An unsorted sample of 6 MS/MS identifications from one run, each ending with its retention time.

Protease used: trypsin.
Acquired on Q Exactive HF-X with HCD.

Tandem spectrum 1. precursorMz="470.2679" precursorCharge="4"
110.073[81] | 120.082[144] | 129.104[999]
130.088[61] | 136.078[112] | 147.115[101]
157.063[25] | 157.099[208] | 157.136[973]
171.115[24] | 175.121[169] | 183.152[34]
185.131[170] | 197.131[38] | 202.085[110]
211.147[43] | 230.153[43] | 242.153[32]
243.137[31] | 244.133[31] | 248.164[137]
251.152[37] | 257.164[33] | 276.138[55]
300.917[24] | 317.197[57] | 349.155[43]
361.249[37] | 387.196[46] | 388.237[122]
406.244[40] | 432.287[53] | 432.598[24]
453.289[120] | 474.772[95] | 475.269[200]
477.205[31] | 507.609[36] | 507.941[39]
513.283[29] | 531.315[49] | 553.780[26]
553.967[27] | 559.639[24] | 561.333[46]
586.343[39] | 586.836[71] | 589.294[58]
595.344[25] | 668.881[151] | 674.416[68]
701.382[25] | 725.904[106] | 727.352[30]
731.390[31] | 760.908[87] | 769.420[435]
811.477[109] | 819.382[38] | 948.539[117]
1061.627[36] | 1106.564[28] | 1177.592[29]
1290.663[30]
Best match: AIGVSNFQIHHLEALTK
Probability: 99%
Other candidates: none
Peaks accounted for: 147.115 = y1; 248.164 = y2; 361.249 = y3; 432.287 = y4; 561.333 = y5; 674.416 = y6; 811.477 = y7; 406.244 = y7 2+; 948.539 = y8; 474.772 = y8 2+; 1061.627 = y9; 531.315 = y9 2+; 595.344 = y10 2+; 668.881 = y11 2+; 725.904 = y12 2+; 769.420 = y13 2+; 513.283 = y13 3+; 185.131 = b2; 242.153 = b3; 129.104 = y1-H2O; 130.088 = y1-NH3; 230.153 = y2-H2O; 586.343 = y10-H2O 2+; 586.836 = y10-NH3 2+; 760.908 = y13-NH3 2+; 157.136 = a2; 157.099 = int GV; 171.115 = int IG; 202.085 = int SN; 243.137 = int LE; 244.133 = int GVS; 251.152 = int IH; 276.138 = int FQ; 349.155 = int SNF; 110.073 = immonium H; 120.082 = immonium F
Elution time: 47.3 minutes

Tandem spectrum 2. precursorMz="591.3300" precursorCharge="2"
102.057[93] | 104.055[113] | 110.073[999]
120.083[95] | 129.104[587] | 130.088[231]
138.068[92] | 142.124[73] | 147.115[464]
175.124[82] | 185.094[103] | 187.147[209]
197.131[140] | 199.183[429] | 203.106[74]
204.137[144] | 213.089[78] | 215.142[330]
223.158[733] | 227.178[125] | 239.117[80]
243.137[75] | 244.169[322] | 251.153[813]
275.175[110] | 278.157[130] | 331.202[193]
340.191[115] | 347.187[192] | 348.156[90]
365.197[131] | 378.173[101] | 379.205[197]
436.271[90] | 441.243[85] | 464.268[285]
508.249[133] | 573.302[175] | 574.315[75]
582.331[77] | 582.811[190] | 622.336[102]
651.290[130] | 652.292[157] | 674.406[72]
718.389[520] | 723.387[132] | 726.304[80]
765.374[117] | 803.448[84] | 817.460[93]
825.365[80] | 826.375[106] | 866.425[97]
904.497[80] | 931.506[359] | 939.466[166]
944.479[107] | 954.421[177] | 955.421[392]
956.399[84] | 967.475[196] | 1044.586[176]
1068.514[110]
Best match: HLNVPIETMK
Probability: 99%
Other candidates: none
Peaks accounted for: 147.115 = y1; 278.157 = y2; 379.205 = y3; 508.249 = y4; 718.389 = y6; 817.460 = y7; 931.506 = y8; 1044.586 = y9; 251.153 = b2; 365.197 = b3; 464.268 = b4; 674.406 = b6; 803.448 = b7; 904.497 = b8; 129.104 = y1-H2O; 130.088 = y1-NH3; 347.187 = b3-H2O; 223.158 = a2; 436.271 = a4; 582.811 = prec-NH3 2+; 197.131 = int VP; 215.142 = int IE-CO; 243.137 = int IE; 340.191 = int PIE; 441.243 = int PIET; 102.057 = immonium E; 104.055 = immonium M; 110.073 = immonium H
Elution time: 41.0 minutes

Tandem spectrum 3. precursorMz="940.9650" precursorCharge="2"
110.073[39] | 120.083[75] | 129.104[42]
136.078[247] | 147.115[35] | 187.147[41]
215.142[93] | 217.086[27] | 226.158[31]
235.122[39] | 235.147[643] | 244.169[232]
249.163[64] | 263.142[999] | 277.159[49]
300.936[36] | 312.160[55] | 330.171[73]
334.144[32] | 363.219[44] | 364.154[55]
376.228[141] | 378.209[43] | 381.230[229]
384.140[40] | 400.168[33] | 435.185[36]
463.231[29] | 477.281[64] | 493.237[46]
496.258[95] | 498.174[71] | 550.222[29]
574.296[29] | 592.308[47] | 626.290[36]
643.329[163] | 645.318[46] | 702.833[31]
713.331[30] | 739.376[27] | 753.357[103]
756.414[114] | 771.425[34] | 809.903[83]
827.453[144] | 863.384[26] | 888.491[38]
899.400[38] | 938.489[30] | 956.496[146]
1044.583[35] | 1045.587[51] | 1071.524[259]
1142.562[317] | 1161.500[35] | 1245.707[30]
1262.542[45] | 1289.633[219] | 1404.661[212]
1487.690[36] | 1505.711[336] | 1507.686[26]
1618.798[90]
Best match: VYITDFADEALFDHPK
Probability: 90%
Other candidates: none
Peaks accounted for: 147.115 = y1; 244.169 = y2; 381.230 = y3; 496.258 = y4; 643.329 = y5; 756.414 = y6; 827.453 = y7; 956.496 = y8; 1071.524 = y9; 1142.562 = y10; 1289.633 = y11; 645.318 = y11 2+; 1404.661 = y12; 702.833 = y12 2+; 1505.711 = y13; 753.357 = y13 2+; 1618.798 = y14; 809.903 = y14 2+; 263.142 = b2; 376.228 = b3; 477.281 = b4; 592.308 = b5; 739.376 = b6; 129.104 = y1-H2O; 226.158 = y2-H2O; 363.219 = y3-H2O; 938.489 = y8-H2O; 1487.690 = y13-H2O; 574.296 = b5-H2O; 235.147 = a2; 187.147 = int IT-CO; 215.142 = int IT; 217.086 = int TD; 235.122 = int HP; 249.163 = int YI-CO; 277.159 = int YI; 312.160 = int ITD-H2O; 330.171 = int ITD; 334.144 = int DFA; 364.154 = int TDF; 378.209 = int YIT; 400.168 = int FDH; 493.237 = int YITD; 110.073 = immonium H; 120.083 = immonium F; 136.078 = immonium Y
Elution time: 57.2 minutes

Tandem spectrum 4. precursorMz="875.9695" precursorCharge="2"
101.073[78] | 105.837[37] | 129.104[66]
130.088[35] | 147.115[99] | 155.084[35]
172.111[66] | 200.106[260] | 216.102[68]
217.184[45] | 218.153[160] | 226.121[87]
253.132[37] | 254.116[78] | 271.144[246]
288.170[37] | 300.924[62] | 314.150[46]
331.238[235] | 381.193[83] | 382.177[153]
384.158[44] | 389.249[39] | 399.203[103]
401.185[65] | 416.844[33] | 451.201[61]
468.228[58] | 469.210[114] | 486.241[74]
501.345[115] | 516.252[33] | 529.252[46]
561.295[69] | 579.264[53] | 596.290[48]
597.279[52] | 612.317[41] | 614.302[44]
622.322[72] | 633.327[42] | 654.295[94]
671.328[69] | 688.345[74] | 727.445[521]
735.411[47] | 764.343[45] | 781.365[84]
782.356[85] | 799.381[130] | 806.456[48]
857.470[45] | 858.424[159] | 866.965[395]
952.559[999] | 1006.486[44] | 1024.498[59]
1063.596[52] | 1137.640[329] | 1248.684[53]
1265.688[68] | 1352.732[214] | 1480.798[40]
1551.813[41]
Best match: QAAQSQGQPQPEGILAK
Probability: 99%
Other candidates: none
Peaks accounted for: 147.115 = y1; 218.153 = y2; 331.238 = y3; 501.345 = y5; 727.445 = y7; 952.559 = y9; 1137.640 = y11; 1352.732 = y13; 1480.798 = y14; 200.106 = b2; 271.144 = b3; 399.203 = b4; 486.241 = b5; 614.302 = b6; 799.381 = b8; 1024.498 = b10; 129.104 = y1-H2O; 130.088 = y1-NH3; 1063.596 = y10-NH3; 1248.684 = y12-NH3; 253.132 = b3-H2O; 254.116 = b3-NH3; 381.193 = b4-H2O; 382.177 = b4-NH3; 468.228 = b5-H2O; 469.210 = b5-NH3; 596.290 = b6-H2O; 654.295 = b7-NH3; 781.365 = b8-H2O; 782.356 = b8-NH3; 1006.486 = b10-H2O; 101.073 = a1; 172.111 = a2; 866.965 = prec-H2O 2+; 216.102 = int QS; 226.121 = int QP; 314.150 = int QGQ; 401.185 = int QSQG
Elution time: 37.9 minutes

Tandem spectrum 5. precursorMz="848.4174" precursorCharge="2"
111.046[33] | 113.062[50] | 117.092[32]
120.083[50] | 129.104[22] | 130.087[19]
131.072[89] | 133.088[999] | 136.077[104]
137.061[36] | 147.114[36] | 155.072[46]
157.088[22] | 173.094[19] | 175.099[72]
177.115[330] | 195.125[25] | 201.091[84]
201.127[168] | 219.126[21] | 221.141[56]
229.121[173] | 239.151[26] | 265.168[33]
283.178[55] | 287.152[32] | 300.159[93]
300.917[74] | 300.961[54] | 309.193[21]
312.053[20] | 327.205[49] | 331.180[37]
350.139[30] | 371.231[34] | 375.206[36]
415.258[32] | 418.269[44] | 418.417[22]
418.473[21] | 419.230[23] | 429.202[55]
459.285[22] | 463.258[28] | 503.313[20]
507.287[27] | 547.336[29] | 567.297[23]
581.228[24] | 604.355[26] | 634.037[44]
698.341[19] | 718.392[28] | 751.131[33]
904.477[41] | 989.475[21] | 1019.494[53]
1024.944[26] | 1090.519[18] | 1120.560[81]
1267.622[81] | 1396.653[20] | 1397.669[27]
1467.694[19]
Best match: DIAEFTDWNWSALK
Probability: 99%
Other candidates: none
Peaks accounted for: 147.114 = y1; 418.269 = y4; 604.355 = y5; 718.392 = y6; 904.477 = y7; 1019.494 = y8; 1120.560 = y9; 1267.622 = y10; 1396.653 = y11; 1467.694 = y12; 229.121 = b2; 300.159 = b3; 429.202 = b4; 129.104 = y1-H2O; 130.087 = y1-NH3; 201.127 = a2; 120.083 = immonium F
Elution time: 66.6 minutes

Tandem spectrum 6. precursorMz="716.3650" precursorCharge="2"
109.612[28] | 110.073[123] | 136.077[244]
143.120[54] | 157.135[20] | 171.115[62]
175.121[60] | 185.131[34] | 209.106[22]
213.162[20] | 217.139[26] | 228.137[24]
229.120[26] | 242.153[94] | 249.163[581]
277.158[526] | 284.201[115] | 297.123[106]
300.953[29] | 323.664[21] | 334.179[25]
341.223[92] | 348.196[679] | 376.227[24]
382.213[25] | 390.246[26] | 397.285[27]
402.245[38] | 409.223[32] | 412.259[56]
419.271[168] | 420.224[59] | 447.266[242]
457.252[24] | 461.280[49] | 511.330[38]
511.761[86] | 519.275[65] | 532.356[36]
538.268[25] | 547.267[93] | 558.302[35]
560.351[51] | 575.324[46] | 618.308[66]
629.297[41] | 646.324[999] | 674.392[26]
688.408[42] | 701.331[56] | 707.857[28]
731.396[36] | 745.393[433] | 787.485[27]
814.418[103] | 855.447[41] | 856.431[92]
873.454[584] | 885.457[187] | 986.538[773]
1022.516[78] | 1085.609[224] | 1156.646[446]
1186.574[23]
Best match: [Gln->pyro-Glu]-QANLHALYEYAR
Probability: 99%
Other candidates: none
Peaks accounted for: 175.121 = y1; 409.223 = y3; 538.268 = y4; 701.331 = y5; 814.418 = y6; 885.457 = y7; 1022.516 = y8; 511.761 = y8 2+; 297.123 = b3; 547.267 = b5; 618.308 = b6; 731.396 = b7; 1186.574 = b10; 629.297 = b11 2+; 519.275 = a5; 707.857 = prec-NH3 2+; 110.073 = immonium H; 136.077 = immonium Y
Apparently also in the isolation window: YIAVLQVPETSGR (2+), giving 277.158 = b2; 348.196 = b3; 420.224 = y4; 447.266 = b4; 560.351 = b5; 646.324 = y6; 688.408 = b6; 745.393 = y7; 787.485 = b7; 873.454 = y8; 986.538 = y9; 1085.609 = y10; 1156.646 = y11
Elution time: 50.3 minutes